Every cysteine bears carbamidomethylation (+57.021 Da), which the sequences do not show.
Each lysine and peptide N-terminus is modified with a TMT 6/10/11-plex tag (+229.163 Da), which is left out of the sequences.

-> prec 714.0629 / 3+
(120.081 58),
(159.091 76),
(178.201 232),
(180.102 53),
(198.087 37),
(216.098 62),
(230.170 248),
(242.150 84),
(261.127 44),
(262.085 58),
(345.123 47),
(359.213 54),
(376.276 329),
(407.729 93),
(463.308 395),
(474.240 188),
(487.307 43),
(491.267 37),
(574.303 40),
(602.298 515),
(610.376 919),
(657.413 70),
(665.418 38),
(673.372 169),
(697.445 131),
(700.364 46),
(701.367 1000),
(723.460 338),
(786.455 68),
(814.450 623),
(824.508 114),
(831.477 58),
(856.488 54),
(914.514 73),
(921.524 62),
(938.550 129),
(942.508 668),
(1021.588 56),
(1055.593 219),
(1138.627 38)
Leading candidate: EDQVIQLM[Oxidation]NTIFSK (confidence 99%)
Monoisotopic mass: 2139.1651 Da | Mass error: +0.8 ppm | Explained intensity: 87% | Backbone bonds with an ion: 13 of 13 | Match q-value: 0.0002 | Protein: Dolichyl-diphosphooligosaccharide--protein glycosyltransferase subunit 2 (Rpn2, Q9DBG6) | Protein's organism: Mus musculus
Peak labels: 701.367: b4, 610.376: y3, 942.508: b6, 814.450: b5, 602.298: b3, 463.308: y2, 723.460: y4, 376.276: y1, 230.170: cleaved tag, 1055.593: b7, 474.240: b2, 673.372: a4, 938.550: y6, 824.508: y5, 242.150: internal IQ, 914.514: a6, 786.455: a5, 921.524: y6-NH3, 216.098: internal NT, 262.085: internal M[Oxidation]N, 120.081: imm(F), 1021.588: y7-CH4SO, 359.213: b1, 261.127: internal LM[Oxidation], 574.303: a3, 1138.627: b8-CH4SO, 198.087: internal NT-H2O

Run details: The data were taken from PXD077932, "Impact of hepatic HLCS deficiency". The sample was obtained from Mus musculus. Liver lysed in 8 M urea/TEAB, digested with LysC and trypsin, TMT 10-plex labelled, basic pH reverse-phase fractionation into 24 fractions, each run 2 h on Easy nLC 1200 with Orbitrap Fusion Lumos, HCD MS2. Recorded for this sample: run type: fraction series; material: liver; genotype: Hlcs floxed; time: 24 h fasted; tmt mix: eGFP-injected control and iCre-injected Hlcs liver knockout; fraction: 10. Enzymatic digestion was performed using trypsin. Run on Orbitrap Fusion Lumos, fragmented with HCD.